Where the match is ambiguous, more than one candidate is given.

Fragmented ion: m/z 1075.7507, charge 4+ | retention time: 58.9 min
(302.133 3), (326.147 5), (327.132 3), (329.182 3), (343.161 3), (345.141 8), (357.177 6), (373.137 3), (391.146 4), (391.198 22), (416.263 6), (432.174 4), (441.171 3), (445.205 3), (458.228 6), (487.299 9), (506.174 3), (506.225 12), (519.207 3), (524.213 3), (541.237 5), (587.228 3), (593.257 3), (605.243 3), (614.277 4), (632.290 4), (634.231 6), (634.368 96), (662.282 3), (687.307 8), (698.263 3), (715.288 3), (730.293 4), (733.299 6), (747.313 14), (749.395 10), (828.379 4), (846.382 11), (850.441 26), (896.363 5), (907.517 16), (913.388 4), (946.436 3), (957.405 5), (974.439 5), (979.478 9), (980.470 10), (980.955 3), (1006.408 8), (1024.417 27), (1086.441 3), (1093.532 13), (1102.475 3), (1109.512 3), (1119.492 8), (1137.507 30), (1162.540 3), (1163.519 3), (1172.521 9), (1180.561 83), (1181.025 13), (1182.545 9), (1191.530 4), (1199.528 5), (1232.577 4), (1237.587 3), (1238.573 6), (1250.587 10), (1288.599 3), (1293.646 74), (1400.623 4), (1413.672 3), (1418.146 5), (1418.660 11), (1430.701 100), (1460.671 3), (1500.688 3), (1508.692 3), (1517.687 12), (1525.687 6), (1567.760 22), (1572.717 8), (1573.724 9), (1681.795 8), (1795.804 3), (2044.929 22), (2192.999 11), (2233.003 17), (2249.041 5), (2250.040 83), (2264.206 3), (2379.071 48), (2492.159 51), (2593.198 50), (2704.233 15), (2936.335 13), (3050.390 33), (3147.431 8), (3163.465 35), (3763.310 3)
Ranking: {"YQVDSSTDQIINTNQTLEGFSYNNHHLSNETDFAIQR": "99%"}
Modified residues: none | Monoisotopic mass: 4298.9741 Da | Bonds covered: 26 of 36 | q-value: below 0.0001 | Measured neutral mass: 4298.974 Da | Residues the ladder does not order: Y1-V3, S6-D8, N14-Q15, F20-N23, I35-R37
Interpreted peaks: y3 416.263, y4 487.299, y5 634.368, y6 749.395, y7 850.441, y8 979.478, y9 1093.532, y10 1180.561, y11 1293.646, y12 1430.701, y13 1567.760, y14 1681.795, y18 2192.999, y19 2250.040, y20 2379.071, y21 2492.159, y22 2593.198, y24^2 1418.146, y25 2936.335, y26 3050.390, y26^2 1525.687, y27 3163.465, b3 391.198, b4 506.225, b5 593.257, b8 896.363, b9 1024.417, b10 1137.507, b11 1250.587, y10-H2O 1162.540, y10-NH3 1163.519, y12-NH3 1413.672, y19-NH3 2233.003, y20-H2O^2 1181.025, y21-H2O^2 1237.587, y22-NH3^2 1288.599, y23-NH3 2704.233, y27-NH3^2 1573.724, b6-H2O 662.282, b9-H2O 1006.408, b10-H2O 1119.492, b11-H2O 1232.577, a10 1109.512, VDS internal 302.133, TDQ-H2O internal 327.132, INT internal 329.182, QVD internal 343.161, TDQ internal 345.141, DQI internal 357.177, DSST internal 391.146, STDQ internal 432.174, TNQT internal 445.205, TDQI internal 458.228, y24^2 13C 1418.660

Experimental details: Taxonomy: Schistosoma mansoni. Conditions of this sample: material: esophageal fragment; time: adult, 45 days after mouse infection. The enzyme used for digestion was trypsin.